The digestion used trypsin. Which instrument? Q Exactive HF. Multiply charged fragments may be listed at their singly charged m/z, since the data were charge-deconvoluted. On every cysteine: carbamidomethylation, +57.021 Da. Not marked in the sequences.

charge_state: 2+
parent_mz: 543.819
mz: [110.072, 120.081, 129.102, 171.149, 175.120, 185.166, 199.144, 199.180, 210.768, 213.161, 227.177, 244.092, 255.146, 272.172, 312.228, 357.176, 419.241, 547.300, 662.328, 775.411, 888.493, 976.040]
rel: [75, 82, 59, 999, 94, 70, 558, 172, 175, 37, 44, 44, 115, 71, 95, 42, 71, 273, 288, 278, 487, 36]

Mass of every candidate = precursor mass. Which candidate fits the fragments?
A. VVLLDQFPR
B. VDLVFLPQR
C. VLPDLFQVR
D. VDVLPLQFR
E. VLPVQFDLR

A, peptide VVLLDQFPR. Counting the matched b and y ions gives 9 for A, 1 for B, 2 for C, 1 for D and 2 for E.

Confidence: near certain
Annotated peaks: 120.081: immonium F, 171.149: a2, 175.120: y1, 185.166: VL-CO internal, 199.144: b2, 199.180: LL-CO internal, 213.161: VL internal, 227.177: LL internal, 244.092: DQ internal, 255.146: y2-NH3, 272.172: y2, 312.228: b3, 357.176: LDQ internal, 419.241: y3, 547.300: y4, 662.328: y5, 775.411: y6, 888.493: y7